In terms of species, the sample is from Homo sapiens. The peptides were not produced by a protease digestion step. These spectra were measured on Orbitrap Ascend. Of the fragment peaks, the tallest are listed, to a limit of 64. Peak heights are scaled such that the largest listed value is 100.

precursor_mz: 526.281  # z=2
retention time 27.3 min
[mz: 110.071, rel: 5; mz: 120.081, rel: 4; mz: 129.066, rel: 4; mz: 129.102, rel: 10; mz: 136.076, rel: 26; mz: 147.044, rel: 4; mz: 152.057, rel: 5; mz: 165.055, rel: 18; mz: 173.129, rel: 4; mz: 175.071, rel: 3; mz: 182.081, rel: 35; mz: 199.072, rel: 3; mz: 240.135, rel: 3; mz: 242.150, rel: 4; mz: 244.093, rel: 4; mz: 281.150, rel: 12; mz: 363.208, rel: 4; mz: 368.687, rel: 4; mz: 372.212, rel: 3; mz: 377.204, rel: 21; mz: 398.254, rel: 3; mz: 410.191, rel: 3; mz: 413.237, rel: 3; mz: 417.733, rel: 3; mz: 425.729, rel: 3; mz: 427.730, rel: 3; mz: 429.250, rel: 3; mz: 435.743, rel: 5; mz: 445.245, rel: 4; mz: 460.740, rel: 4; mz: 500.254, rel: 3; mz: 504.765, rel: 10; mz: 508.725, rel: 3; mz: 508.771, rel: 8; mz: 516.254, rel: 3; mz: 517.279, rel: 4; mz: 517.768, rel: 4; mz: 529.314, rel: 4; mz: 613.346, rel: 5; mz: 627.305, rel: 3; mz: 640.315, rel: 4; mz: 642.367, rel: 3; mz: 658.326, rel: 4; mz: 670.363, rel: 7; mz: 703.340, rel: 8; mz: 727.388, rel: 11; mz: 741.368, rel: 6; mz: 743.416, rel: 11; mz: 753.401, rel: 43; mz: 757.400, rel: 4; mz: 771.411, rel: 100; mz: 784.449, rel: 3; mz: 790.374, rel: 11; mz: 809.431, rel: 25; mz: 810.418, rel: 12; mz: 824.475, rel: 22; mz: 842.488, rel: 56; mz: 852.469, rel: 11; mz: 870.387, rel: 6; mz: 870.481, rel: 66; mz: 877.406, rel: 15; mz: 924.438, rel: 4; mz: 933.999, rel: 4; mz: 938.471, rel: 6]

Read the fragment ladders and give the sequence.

The neutral mass of the precursor (m/z 526.281, 2+) is 1050.547 Da.

Take water plus a proton (19.018) as the start and read the y series from the C-terminus:
y1 182.081: +163.063 = Y
y2 281.150: +99.069 = V
y ion 810.418: +529.268 = an open gap
y ion 938.471: +128.053 = Q
From the end of the y ladder to the whole peptide (MH+): 113.08 = L/I

b ladder, starting at 1.007 for a proton, read from the N-terminus:
b2 242.150: +241.143 = a gap that could be L/I + Q
b3 398.254: +156.104 = R
b5 613.346: +215.092 = a gap that could be N + T, or Q + S
b6 670.363: +57.017 = G
b7 771.411: +101.048 = T
b8 870.481: +99.070 = V
MH+ - H2O - last b ion: 163.06 = Y

Putting the steps together: LQR[215.092]GTVY. This is not a full sequence. Any L could be I.

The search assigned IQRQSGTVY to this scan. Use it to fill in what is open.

- QS: calculated 215.091, observed 215.092
Total: 1050.546 Da calculated, 1050.547 Da from the precursor.

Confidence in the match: 99%
Annotation:
182.081,y1
281.150,y2
810.418,y7
938.471,y8
242.150,b2
398.254,b3
613.346,b5
670.363,b6
771.411,b7
870.481,b8
435.743,b8(2+)
753.401,b7-H2O
377.204,b7-H2O(2+)
852.469,b8-H2O
642.367,a6
743.416,a7
842.488,a8
517.279,p-H2O(2+)
517.768,p-NH3(2+)
500.254,int QRQS
136.076,imm. Y